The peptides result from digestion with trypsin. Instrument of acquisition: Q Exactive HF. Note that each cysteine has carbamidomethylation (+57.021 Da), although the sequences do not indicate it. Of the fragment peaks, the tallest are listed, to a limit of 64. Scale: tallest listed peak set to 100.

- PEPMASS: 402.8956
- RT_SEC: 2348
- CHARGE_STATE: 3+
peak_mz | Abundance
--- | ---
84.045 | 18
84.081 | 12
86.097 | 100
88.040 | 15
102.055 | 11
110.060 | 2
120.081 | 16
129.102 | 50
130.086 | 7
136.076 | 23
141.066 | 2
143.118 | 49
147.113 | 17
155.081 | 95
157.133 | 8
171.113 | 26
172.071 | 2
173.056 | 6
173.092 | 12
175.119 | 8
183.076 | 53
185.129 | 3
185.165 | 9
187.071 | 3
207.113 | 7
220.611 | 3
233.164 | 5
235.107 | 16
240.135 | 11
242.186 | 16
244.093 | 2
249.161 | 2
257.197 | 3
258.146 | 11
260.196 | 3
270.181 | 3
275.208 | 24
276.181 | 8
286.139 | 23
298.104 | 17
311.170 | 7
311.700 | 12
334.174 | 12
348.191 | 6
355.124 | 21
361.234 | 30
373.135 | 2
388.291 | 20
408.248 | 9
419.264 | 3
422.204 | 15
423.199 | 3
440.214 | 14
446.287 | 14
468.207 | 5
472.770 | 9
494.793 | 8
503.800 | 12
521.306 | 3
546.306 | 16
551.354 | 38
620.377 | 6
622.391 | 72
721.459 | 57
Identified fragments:
84.045,imm. E-H2O
84.081,imm. K-NH3
86.097,imm. L/I
88.040,imm. D
102.055,a1+
129.102,y1-H2O+
130.086,y1-NH3+
136.076,imm. Y
143.118,int GI-CO
147.113,y1+
171.113,int GI
173.056,int DG
173.092,a2+
183.076,b2-H2O+
187.071,int AD
207.113,int AY-CO
235.107,int AY
242.186,int LK
244.093,int ADG
257.197,y2-H2O+
270.181,int GIV
275.208,y2+
276.181,y4++
286.139,int DGI
298.104,b3-H2O+
311.700,y5++
334.174,int VAY
348.191,int AYL
355.124,b4-H2O+
361.234,y6++
373.135,b4+
388.291,y3+
446.287,y8++
468.207,b5-H2O+
494.793,y9-H2O++
503.800,y9++
551.354,y4+
622.391,y5+
721.459,y6+
Likeliest peptide: EADGIVAYLKK
How sure: 0.50
Lower-ranked matches: EADGIVAYIKK 0.50
Measured neutral mass: 1205.665 Da